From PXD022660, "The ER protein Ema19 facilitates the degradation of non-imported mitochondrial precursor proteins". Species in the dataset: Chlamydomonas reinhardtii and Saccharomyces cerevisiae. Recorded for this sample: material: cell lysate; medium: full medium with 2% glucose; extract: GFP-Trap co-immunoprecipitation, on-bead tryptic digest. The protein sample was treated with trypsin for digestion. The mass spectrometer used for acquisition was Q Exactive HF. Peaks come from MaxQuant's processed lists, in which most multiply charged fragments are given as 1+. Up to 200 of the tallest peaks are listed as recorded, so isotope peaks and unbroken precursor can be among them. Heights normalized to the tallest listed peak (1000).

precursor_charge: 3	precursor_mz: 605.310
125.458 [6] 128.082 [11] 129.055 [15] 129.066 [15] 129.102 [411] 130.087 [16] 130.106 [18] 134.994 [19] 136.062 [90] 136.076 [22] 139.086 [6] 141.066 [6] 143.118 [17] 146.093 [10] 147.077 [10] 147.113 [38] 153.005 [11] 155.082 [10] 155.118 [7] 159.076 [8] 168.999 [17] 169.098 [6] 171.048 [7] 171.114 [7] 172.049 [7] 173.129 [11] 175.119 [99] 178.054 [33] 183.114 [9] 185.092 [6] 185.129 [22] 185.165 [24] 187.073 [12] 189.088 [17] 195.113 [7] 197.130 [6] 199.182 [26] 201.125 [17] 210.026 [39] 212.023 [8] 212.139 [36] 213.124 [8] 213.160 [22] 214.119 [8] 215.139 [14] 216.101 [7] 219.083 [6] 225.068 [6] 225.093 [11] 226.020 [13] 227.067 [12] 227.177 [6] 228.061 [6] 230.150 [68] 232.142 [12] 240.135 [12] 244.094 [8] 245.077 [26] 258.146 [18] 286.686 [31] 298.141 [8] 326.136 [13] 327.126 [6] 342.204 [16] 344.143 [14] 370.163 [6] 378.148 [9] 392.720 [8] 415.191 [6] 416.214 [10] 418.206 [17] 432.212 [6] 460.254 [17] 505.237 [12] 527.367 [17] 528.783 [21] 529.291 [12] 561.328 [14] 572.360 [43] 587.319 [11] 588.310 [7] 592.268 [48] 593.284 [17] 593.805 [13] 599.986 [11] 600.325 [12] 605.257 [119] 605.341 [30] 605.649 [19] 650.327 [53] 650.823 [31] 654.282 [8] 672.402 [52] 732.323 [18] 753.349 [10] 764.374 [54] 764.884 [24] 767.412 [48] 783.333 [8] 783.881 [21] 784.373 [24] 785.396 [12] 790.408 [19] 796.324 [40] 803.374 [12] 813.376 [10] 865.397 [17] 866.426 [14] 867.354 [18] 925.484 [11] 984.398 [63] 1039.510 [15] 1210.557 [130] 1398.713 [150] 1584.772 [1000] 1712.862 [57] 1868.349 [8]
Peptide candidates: {"TKGEVNENSAPDLQRR": 0.99}
Mods: none
Chemical formula: C73H124N26O28
Calculated mass: 1812.9078 Da
Explained intensity: 47%
Bond coverage: 9 of 15
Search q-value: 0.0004
Protein: GPN-loop GTPase 1 (NPA3, P47122)
Location: 344-359
Observed mass: 1812.908 Da
Identified fragments: 1584.772 is y14, 1398.713 is y12, 175.119 is y1, 230.150 is b2, 1712.862 is y15, 764.374 is y13(2+), 650.327 is y11(2+), 767.412 is y6-NH3, 572.360 is y4, 212.139 is b2-H2O, 286.686 is y4(2+), 650.823 is y11(2+) isotope, 784.373 is y14-NH3(2+), 528.783 is y9(2+), 783.881 is y14-H2O(2+), 258.146 is b5(2+), 187.073 is int GE, 925.484 is y8-NH3, 416.214 is b4, 244.094 is int NE, 159.076 is int SA, 213.124 is b2-NH3, 214.119 is int VN, 392.720 is y6(2+), 141.066 is int SA-H2O, 169.098 is int AP